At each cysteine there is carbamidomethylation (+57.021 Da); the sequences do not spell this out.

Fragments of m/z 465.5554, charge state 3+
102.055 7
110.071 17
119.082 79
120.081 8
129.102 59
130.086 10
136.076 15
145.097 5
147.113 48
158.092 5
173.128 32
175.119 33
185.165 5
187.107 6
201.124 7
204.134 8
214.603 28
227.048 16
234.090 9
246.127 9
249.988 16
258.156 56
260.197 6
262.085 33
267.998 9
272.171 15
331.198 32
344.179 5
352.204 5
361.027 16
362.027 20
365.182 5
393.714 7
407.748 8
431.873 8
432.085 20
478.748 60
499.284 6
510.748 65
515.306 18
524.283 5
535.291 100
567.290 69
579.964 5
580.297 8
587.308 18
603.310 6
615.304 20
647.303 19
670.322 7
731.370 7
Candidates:
  TCLSM[+15.9949]VGDSRPR [0.99]
PTMs: oxidation on M5
Formula: C54H95N19O20S2
Matched intensity: 49%
Bond coverage: 8 of 11
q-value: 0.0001
Protein: ATP-dependent DNA helicase Q4 (Recql4, Q75NR7)
Precursor neutral mass: 1393.644 Da
Peaks accounted for:
ion	m/z
y10-64^2	535.291
y10^2	567.290
y9^2	510.748
y9-64^2	478.748
y4^2	258.156
b2	262.085
y1	175.119
y11-64^2	615.304
y11^2	647.303
y4	515.306
y2	272.171
a2	234.090
y11^3	431.873
y7^2	393.714
y6-17	670.322
y6^2	344.179
y1-17	158.092

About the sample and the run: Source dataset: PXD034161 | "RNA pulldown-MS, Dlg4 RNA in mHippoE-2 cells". The sample comes from Mus musculus. Sample conditions: strain: mHippoE-2; material: hippocampal cell line lysate; extract: RNA pulldown, streptavidin-agarose, biotin elution. The protein sample was treated with trypsin for digestion. MS/MS acquired on Q Exactive HF.